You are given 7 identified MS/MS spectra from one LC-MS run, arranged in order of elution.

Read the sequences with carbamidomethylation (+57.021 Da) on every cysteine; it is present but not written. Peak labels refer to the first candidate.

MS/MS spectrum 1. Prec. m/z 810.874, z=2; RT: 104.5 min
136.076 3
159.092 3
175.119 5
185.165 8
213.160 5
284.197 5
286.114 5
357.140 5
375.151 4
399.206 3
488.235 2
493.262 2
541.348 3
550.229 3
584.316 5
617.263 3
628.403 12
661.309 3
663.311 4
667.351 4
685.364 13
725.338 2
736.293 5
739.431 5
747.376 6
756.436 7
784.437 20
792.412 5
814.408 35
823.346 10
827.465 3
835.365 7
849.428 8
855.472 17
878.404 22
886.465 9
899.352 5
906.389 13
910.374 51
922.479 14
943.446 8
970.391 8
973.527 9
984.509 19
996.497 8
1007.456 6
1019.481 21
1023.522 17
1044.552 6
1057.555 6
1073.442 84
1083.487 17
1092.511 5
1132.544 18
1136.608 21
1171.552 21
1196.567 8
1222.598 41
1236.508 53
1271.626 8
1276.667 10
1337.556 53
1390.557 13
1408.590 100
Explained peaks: 175.119 = y1 +R | 550.229 = y4 +EMD | 663.311 = y5 +I | 823.346 = y6 +C | 910.374 = y7 +S | 1073.442 = y8 +Y | 1236.508 = y9 +Y | 1337.556 = y10 +T | 1408.590 = y11 +A | 213.160 = b2 +VI | 284.197 = b3 +A | 185.165 = a2 | 136.076 = imm Y
Candidate: VIATYYSCIEMDR
Confidence in the match: almost certain
Molecular formula: C70H109N17O23S2
Share of listed intensity explained: 43%
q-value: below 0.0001

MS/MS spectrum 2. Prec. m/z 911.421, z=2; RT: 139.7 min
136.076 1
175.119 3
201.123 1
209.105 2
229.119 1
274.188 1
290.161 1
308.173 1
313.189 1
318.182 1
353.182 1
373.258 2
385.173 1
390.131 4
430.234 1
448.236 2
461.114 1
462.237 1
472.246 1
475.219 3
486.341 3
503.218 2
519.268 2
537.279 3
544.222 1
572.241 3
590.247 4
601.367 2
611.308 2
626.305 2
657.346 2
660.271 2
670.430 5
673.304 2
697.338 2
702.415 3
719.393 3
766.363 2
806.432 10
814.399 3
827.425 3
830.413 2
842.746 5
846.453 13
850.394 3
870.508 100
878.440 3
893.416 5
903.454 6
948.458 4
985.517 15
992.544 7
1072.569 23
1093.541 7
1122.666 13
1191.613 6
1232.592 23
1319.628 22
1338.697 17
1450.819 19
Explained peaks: 175.119 = y1 +R | 274.188 = y2 +V | 373.258 = y3 +V | 486.341 = y4 +I | 601.367 = y5 +D | 702.415 = y6 +T | 870.508 = y8 +PA | 1072.569 = y10 +SD | 1232.592 = y11 +C | 1319.628 = y12 +S | 390.131 = b3 +(pyro)-QYD | 503.218 = b4 +L | 590.247 = b5 +S | 572.241 = b5-H2O | 475.219 = a4 | 201.123 = int. LS | 229.119 = int. DL | 385.173 = int. DPAT | 136.076 = imm Y
Candidate: (pyro)-QYDLSCSDPATDIVVR
Confidence in the match: almost certain
Molecular formula: C77H120N20O29S
Share of listed intensity explained: 53%
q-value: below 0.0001

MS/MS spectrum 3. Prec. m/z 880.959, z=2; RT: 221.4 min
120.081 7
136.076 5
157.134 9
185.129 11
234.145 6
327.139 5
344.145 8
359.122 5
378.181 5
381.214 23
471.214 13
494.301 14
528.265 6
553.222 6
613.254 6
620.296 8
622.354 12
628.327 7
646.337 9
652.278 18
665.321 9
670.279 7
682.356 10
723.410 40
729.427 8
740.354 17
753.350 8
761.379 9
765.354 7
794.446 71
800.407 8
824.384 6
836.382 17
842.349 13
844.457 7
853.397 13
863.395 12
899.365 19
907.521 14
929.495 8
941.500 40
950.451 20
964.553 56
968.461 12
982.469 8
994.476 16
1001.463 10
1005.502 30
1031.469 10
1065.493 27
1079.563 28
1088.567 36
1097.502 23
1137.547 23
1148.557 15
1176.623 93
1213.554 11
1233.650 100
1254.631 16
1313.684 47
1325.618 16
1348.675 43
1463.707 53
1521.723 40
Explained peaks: 234.145 = y2 +SK | 381.214 = y3 +F | 494.301 = y4 +I | 622.354 = y5 +Q | 723.410 = y6 +T | 794.446 = y7 +A | 907.521 = y8 +L | 964.553 = y9 +G | 1079.563 = y10 +D | 1176.623 = y11 +P | 1233.650 = y12 +G | 1348.675 = y13 +D | 1463.707 = y14 +D | 185.129 = b2 +AL | 528.265 = b5 +LDD | 836.382 = b9-H2O | 157.134 = a2 | 344.145 = int. LDD | 120.081 = imm F
Candidate: ALLDDGPDGLATQIFSK
Confidence in the match: almost certain
Molecular formula: C78H125N19O27
Share of listed intensity explained: 49%
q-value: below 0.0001

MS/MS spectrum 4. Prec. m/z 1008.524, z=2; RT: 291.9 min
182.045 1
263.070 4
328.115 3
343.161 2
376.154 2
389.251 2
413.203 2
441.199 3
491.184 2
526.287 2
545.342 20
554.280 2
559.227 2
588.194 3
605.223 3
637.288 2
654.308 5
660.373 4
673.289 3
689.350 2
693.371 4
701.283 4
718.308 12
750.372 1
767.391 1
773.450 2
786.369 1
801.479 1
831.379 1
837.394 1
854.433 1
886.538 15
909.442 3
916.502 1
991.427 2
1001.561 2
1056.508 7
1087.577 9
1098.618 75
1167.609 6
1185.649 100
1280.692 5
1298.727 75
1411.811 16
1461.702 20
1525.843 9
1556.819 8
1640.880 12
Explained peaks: 389.251 = y3 +LTR | 545.342 = y5 +GV | 660.373 = y6 +D | 773.450 = y7 +I | 886.538 = y8 +L | 1001.561 = y9 +D | 1098.618 = y10 +P | 1185.649 = y11 +S | 1298.727 = y12 +L | 1411.811 = y13 +L | 1525.843 = y14 +N | 1640.880 = y15 +D | 263.070 = b2 +DM(ox) | 376.154 = b3 +I | 491.184 = b4 +D | 605.223 = b5 +N | 718.308 = b6 +L | 588.194 = b5-NH3 | 654.308 = b6-CH4SO | 701.283 = b6-NH3 | 767.391 = b7-CH4SO | 343.161 = int. IDN | 413.203 = int. LSPD | 554.280 = int. PDLID
Candidate: DM(ox)IDNLLSPDLIDGVLTR
Confidence in the match: almost certain
Molecular formula: C86H146N22O31S
Share of listed intensity explained: 80%
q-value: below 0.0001

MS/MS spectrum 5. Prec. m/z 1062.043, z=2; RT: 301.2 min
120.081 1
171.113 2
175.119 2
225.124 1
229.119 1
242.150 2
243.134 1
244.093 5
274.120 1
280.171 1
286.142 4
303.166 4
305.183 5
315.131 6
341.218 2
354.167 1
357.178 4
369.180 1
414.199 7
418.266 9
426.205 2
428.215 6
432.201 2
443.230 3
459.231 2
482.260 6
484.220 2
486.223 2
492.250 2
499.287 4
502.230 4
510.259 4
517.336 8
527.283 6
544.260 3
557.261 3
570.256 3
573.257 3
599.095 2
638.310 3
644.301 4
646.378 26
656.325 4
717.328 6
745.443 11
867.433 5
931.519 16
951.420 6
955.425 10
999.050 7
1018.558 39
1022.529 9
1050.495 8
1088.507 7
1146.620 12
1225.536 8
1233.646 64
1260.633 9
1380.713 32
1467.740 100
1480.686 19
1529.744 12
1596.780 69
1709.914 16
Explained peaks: 305.183 = y3 +SAK | 418.266 = y4 +L | 517.336 = y5 +V | 646.378 = y6 +E | 745.443 = y7 +V | 931.519 = y8 +W | 1018.558 = y9 +S | 1146.620 = y10 +Q | 1233.646 = y11 +S | 1380.713 = y12 +F | 1467.740 = y13 +S | 1596.780 = y14 +E | 171.113 = b2 +VA | 286.142 = b3 +D | 414.199 = b4 +Q | 527.283 = b5 +L | 656.325 = b6 +E | 510.259 = b5-NH3 | 638.310 = b6-H2O | 1088.507 = b10-NH3 | 499.287 = a5 | 225.124 = int. LE-H2O | 229.119 = int. VE | 242.150 = int. QL | 243.134 = int. LE | 244.093 = int. DQ | 274.120 = int. SW | 315.131 = int. ADQ | 357.178 = int. DQL | 428.215 = int. ADQL | 486.223 = int. DQLE | 502.230 = int. SWVE | 120.081 = imm F
Candidate: VADQLESFSQSWVEVLSAK
Confidence in the match: almost certain
Molecular formula: C95H147N23O32
Share of listed intensity explained: 74%
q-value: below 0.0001

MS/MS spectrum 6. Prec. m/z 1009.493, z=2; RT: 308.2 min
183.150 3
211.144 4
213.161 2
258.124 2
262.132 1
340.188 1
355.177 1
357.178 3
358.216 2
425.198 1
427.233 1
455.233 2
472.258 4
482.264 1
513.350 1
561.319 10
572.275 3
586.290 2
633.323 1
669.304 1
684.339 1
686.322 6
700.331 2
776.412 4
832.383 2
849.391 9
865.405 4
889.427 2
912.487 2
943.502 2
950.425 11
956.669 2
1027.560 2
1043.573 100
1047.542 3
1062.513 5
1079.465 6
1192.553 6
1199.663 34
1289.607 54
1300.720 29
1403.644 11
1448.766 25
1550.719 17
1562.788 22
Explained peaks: 425.198 = y3 +YDK | 572.275 = y4 +F | 686.322 = y5 +N | 849.391 = y6 +Y | 950.425 = y7 +T | 1079.465 = y8 +E | 1192.553 = y9 +L | 1289.607 = y10 +P | 1403.644 = y11 +N | 1550.719 = y12 +F | 258.124 = b2 +AW | 355.177 = b3 +P | 340.188 = int. PLE | 472.258 = int. PLFN
Candidate: AWPLFNPLETYNFYDK
Confidence in the match: almost certain
Molecular formula: C99H132N20O26
Share of listed intensity explained: 33%
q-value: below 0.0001

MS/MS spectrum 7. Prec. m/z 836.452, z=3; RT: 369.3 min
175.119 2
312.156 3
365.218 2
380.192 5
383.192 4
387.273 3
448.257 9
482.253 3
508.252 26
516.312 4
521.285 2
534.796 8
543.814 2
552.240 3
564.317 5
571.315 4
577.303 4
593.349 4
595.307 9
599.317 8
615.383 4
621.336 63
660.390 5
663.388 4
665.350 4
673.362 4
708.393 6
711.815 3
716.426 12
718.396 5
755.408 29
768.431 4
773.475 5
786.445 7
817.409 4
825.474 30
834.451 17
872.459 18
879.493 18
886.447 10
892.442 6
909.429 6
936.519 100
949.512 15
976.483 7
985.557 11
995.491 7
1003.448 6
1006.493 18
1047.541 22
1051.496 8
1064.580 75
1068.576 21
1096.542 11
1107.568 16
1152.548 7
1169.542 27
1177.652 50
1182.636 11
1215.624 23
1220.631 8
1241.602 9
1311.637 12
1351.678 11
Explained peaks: 365.218 = y3 +FAK | 564.317 = y5 +QA | 663.388 = y6 +V | 892.442 = y8 +ND | 1006.493 = y9 +N | 1169.542 = y10 +Y | 1311.637 = y12 +AA | 673.362 = b6 | 786.445 = b7 +L | 1152.548 = y10-NH3 | 768.431 = b7-H2O
Candidate: ITVVEMLPTVLAAYNNDVQAFAK
Confidence in the match: highly likely
Molecular formula: C114H183N27O34S
Share of listed intensity explained: 11%
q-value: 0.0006

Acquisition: The study covers Homo sapiens and Toxoplasma gondii RH. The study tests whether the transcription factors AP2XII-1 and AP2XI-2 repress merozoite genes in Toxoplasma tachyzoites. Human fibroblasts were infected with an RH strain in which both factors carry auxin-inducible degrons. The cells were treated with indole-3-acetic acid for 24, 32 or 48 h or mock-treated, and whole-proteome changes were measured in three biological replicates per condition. Sample details: strain: RH AP2XII-1 mAID / AP2XI-2 mAID; material: infected human foreskin fibroblast cells; genotype: AP2XII-1 and AP2XI-2 conditional double knockdown (auxin-inducible degron); treatment: indole-3-acetic acid (AP2 depletion); time: 48 h; medium: DMEM with 10% fetal bovine serum. enzyme=trypsin. Instrument for these spectra: Q Exactive HF.